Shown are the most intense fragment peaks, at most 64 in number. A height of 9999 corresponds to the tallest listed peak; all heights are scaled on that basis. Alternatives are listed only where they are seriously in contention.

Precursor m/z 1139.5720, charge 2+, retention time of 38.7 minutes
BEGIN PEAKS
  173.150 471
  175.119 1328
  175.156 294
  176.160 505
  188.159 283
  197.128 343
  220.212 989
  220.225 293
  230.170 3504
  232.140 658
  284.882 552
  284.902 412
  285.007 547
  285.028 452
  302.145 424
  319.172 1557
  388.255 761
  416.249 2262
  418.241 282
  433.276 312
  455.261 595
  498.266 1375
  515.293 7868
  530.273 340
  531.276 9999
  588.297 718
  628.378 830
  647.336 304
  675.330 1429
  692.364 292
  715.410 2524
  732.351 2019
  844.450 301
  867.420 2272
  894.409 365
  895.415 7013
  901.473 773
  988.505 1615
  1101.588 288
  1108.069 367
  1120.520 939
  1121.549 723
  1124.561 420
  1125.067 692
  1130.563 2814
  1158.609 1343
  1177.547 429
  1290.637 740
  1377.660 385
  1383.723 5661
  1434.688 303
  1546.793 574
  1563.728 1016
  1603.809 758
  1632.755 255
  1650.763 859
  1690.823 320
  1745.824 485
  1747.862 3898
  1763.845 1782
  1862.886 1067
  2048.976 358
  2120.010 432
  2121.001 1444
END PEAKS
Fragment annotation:
* 175.119 = y1 +R
* 232.140 = y2 +G
* 319.172 = y3 +S
* 418.241 = y4 +V
* 515.293 = y5 +P
* 628.378 = y6 +I
* 715.410 = y7 +S
* 844.450 = y8 +E
* 901.473 = y9 +G
* 988.505 = y10 +S
* 1101.588 = y11 +L
* 1158.609 = y12 +G
* 1383.723 = y14 +PQ
* 692.364 = y14^2+
* 1546.793 = y15 +Y
* 1603.809 = y16 +G
* 1690.823 = y17 +S
* 1747.862 = y18 +G
* 1862.886 = y19 +D
* 416.249 = b1 +(tmt)-W
* 531.276 = b2 +D
* 588.297 = b3 +G
* 675.330 = b4 +S
* 732.351 = b5 +G
* 895.415 = b6 +Y
* 1120.520 = b8 +PQ
* 1177.547 = b9 +G
* 1290.637 = b10 +L
* 1377.660 = b11 +S
* 1434.688 = b12 +G
* 1563.728 = b13 +E
* 1650.763 = b14 +S
* 1763.845 = b15 +I
* 302.145 = y3-NH3
* 498.266 = y5-NH3
* 1632.755 = b14-H2O
* 1745.824 = b15-H2O
* 388.255 = a1
* 647.336 = a4
* 867.420 = a6
* 1130.563 = precursor-H2O^2+
* 197.128 = int. PV
* 230.170 = cleaved tag
ID: (tmt)-WDGSGYPQGLSGESIPVSGR (almost certain)
Calculated monoisotopic mass: 2277.1229 Da | Error: +2.9 ppm | Intensity explained: 87% | Bond coverage: 18 of 19 | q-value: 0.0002 | Protein match: Response regulator (DQK91_14390, A0A6P1ZDE0) | Observed mass: 2277.129 Da | Residues the ladder does not order: P7-Q8

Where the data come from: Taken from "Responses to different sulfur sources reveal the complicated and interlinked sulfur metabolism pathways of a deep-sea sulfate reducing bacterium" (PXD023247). The biological material was derived from Oceanidesulfovibrio marinus. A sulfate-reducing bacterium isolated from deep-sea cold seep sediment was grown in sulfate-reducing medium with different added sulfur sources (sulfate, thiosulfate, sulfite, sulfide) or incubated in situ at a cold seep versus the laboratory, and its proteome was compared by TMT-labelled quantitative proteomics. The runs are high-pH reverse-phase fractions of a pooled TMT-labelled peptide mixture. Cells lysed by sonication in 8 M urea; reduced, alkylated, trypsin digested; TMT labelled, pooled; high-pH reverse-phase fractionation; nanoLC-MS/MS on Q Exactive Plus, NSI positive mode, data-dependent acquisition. Experimental condition: run type: fraction series; strain: CS1; material: cells. The enzyme used for digestion was trypsin. Note that the data were acquired on Q Exactive Plus with HCD fragmentation.